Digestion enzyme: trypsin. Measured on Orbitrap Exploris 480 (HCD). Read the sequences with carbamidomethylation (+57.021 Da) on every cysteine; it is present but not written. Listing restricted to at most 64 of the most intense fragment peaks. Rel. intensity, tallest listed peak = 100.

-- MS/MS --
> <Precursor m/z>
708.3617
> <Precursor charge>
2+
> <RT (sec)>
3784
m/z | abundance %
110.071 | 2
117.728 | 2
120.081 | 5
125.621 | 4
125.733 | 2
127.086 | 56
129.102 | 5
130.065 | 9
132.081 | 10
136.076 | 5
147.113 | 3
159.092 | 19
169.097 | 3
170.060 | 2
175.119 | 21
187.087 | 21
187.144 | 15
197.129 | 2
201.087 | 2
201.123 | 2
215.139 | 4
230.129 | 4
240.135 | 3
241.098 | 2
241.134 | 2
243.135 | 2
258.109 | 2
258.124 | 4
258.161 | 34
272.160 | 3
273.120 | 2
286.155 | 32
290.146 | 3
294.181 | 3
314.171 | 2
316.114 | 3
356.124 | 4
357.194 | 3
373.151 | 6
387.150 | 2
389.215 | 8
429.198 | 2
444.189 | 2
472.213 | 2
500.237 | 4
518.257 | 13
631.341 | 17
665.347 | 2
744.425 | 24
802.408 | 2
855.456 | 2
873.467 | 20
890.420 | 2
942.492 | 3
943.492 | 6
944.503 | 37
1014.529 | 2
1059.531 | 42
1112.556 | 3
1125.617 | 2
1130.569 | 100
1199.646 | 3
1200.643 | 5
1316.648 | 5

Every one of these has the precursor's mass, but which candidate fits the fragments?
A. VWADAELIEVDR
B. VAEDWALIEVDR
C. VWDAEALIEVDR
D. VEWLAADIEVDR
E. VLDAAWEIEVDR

Best fit: A

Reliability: 0.99
Ion assignments: y1 175.119; y2 290.146; y3 389.215; y4 518.257; y5 631.341; y6 744.425; y7 873.467; y8 944.503; y9 1059.531; y10 1130.569; y11 1316.648; b2 286.155; b3 357.194; y2-NH3 273.120; y7-H2O 855.456; y10-H2O 1112.556; a2 258.161; internal AE 201.087; internal EL-CO 215.139; internal WA-CO 230.129; internal EL 243.135; internal ADA 258.109; internal WA 258.124; internal AEL 314.171; internal DAE 316.114; internal WAD 373.151; internal ADAE 387.150; internal DAEL 429.198; internal WADA 444.189; imm(W) 159.092